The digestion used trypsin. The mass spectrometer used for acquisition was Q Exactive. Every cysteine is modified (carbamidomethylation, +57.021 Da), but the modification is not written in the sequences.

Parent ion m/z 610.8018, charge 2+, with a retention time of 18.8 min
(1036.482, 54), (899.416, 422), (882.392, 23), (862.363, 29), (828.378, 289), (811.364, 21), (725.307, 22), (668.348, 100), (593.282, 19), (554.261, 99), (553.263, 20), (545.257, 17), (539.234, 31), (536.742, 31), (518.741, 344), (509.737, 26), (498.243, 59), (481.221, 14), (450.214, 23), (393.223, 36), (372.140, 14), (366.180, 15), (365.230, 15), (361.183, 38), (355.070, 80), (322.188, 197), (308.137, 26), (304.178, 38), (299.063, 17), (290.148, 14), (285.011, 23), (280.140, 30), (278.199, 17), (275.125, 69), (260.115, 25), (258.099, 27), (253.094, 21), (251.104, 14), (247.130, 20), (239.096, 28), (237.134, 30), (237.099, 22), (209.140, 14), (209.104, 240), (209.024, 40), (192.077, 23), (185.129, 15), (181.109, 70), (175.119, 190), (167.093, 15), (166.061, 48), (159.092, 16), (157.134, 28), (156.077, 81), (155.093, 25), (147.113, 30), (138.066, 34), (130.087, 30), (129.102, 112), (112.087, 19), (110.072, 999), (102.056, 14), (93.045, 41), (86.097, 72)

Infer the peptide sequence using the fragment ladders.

Neutral mass 1219.589 Da (precursor m/z 610.8018, 2+).

Starting from water plus a proton (19.018), the y series reads from the C-terminus:
y1 175.119: +156.101 = R
y2 290.148: +115.029 = D
y3 361.183: +71.035 = A
y4 498.243: +137.060 = H
y6 668.348: +170.105 = a gap (could be A + V, or G + L/I, in either order)
y7 828.378: +160.030 = C(+57.02)
y8 899.416: +71.038 = A
y9 1036.482: +137.066 = H
Going from the last y ion to the whole peptide (MH+): 184.11 = a gap (could be A + L/I, in either order)

b series, N-terminal end first, starting from the mass of a proton (1.007):
b2 185.129: +184.122 = a gap (could be A + L/I, in either order)
b3 322.188: +137.059 = H
b4 393.223: +71.035 = A

Combined: [184.122]HAC[170.105]HADR. These steps give only the mass of each gap.

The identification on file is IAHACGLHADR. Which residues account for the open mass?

184.122: IA, 184.121 by calculation
170.105: GL, 170.106 by calculation
Whole peptide: calculated 1219.588 Da, measured 1219.589.

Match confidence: 99%
Assignments:
| m/z | ion |
|---|---|
| 86.10 | Imm-L/I |
| 110.07 | Imm-H |
| 112.09 | Imm-R-NH3 |
| 157.13 | a2 |
| 175.12 | y1 |
| 181.11 | AH-CO internal |
| 185.13 | b2 |
| 209.10 | AH internal |
| 280.14 | AHA internal |
| 290.15 | y2 |
| 304.18 | b3-H2O |
| 322.19 | b3 |
| 361.18 | y3 |
| 365.23 | a4 |
| 393.22 | b4 |
| 450.21 | y8^2 |
| 498.24 | y4 |
| 509.74 | y9-H2O^2 |
| 518.74 | y9^2 |
| 545.26 | y10-H2O^2 |
| 554.26 | y10^2 |
| 668.35 | y6 |
| 828.38 | y7 |
| 882.39 | y8-NH3 |
| 899.42 | y8 |
| 1036.48 | y9 |